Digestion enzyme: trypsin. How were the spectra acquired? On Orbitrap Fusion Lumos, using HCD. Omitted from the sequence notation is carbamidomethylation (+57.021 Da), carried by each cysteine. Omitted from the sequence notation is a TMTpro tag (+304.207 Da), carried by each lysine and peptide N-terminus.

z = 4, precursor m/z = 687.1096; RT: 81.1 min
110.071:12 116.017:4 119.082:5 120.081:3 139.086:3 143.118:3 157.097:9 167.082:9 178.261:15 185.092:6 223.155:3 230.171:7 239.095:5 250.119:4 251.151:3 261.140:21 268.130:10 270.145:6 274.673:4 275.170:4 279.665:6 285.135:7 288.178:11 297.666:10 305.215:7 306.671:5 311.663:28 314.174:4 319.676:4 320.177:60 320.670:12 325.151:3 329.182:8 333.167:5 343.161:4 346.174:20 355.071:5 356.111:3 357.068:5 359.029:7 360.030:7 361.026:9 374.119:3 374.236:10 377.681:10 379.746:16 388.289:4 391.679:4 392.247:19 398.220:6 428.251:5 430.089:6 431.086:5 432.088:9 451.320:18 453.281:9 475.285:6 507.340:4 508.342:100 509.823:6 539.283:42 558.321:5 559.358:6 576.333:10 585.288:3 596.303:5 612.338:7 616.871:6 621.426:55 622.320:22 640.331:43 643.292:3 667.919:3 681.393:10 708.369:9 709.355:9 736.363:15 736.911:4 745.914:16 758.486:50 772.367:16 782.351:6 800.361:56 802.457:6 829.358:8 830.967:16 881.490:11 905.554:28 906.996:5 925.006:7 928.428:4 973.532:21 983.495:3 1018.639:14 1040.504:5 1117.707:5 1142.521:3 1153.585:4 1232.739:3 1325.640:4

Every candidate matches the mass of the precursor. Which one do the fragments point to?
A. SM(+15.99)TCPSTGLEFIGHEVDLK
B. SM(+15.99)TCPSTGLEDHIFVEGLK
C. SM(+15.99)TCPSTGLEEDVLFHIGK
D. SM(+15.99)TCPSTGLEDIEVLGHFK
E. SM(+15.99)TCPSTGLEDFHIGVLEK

C fits best. Number of matched b and y ions: 13 for A, 14 for B, 25 for C, 15 for D and 13 for E.

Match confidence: very high, 99%
Annotation: 451.320 -> y1 +K, 508.342 -> y2 +G, 621.426 -> y3 +I, 758.486 -> y4 +H, 379.746 -> y4²⁺, 905.554 -> y5 +F, 453.281 -> y5²⁺, 1018.639 -> y6 +L, 509.823 -> y6²⁺, 1117.707 -> y7 +V, 559.358 -> y7²⁺, 1232.739 -> y8 +D, 616.871 -> y8²⁺, 681.393 -> y9²⁺ +E, 745.914 -> y10²⁺ +E, 802.457 -> y11²⁺ +L, 830.967 -> y12²⁺ +G, 881.490 -> y13²⁺ +T, 925.006 -> y14²⁺ +S, 973.532 -> y15²⁺ +P, 392.247 -> b1 +S, 539.283 -> b2 +M(+15.99), 640.331 -> b3 +T, 800.361 -> b4 +C, 1142.521 -> b8, 736.911 -> y10-H2O²⁺, 475.285 -> b2-CH4SO, 576.333 -> b3-CH4SO, 622.320 -> b3-H2O, 736.363 -> b4-CH4SO, 782.351 -> b4-H2O, 612.338 -> a3, 772.367 -> a4, 157.097 -> internal-PS-CO, 167.082 -> internal-PS-H2O, 185.092 -> internal-PS, 223.155 -> internal-HI-CO, 251.151 -> internal-HI, 285.135 -> internal-FH, 343.161 -> internal-PSTG, 356.111 -> internal-EED-H2O, 374.119 -> internal-EED, 398.220 -> internal-LFH, 585.288 -> internal-PSTGLE, 110.071 -> immonium H, 120.081 -> immonium F, 305.215 -> intact tag